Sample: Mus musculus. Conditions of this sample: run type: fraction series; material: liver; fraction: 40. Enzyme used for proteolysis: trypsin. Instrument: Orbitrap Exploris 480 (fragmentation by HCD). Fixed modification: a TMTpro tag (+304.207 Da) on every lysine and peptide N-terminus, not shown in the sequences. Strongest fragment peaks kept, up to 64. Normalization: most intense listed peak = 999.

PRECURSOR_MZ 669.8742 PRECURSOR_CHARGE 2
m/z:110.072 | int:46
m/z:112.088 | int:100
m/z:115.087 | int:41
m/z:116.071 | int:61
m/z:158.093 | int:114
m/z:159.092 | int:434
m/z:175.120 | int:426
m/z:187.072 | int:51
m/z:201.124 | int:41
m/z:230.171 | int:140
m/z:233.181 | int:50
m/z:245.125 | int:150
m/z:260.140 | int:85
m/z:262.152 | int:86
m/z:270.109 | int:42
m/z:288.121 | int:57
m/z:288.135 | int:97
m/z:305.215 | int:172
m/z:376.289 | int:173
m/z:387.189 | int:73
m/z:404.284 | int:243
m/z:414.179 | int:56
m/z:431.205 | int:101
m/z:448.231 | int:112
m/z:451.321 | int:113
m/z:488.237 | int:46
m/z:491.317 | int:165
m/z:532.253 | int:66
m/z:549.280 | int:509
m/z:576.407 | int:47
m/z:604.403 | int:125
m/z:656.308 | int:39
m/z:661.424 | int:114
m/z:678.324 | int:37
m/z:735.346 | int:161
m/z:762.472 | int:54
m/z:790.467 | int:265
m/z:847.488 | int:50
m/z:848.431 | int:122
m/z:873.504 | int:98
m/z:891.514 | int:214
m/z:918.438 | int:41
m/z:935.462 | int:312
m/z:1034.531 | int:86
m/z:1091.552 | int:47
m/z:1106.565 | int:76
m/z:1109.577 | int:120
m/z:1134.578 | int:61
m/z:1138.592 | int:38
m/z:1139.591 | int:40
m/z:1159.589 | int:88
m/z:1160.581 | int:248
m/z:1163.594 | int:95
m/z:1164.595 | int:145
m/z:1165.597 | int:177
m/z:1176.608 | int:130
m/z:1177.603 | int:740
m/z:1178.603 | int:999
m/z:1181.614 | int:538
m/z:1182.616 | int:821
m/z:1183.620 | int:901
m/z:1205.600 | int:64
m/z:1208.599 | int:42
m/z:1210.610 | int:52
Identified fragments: 175.120 y(1) | 262.152 y(2) | 448.231 y(3) | 549.280 y(4) | 678.324 y(5) | 735.346 y(6) | 848.431 y(7) | 935.462 y(8) | 404.284 b(1) | 491.317 b(2) | 604.403 b(3) | 661.424 b(4) | 790.467 b(5) | 891.514 b(6) | 158.093 y(1)-NH3 | 245.125 y(2)-NH3 | 431.205 y(3)-NH3 | 532.253 y(4)-NH3 | 918.438 y(8)-NH3 | 873.504 b(6)-H2O | 376.289 a(1) | 576.407 a(3) | 762.472 a(5) | 270.109 int GET-H2O | 288.121 int GET | 387.189 int SLGE | 112.088 R-NH3 immonium | 159.092 W immonium | 305.215 intact tag
Candidates:
1. VSLGETWSR, near certain
Mods: only the fixed ones
Calculated monoisotopic mass: 1337.7264 Da
From protein: Peroxisomal acyl-coenzyme A oxidase 2 (Acox2, Q9QXD1)
Species: Mus musculus
Observed mass: 1337.734 Da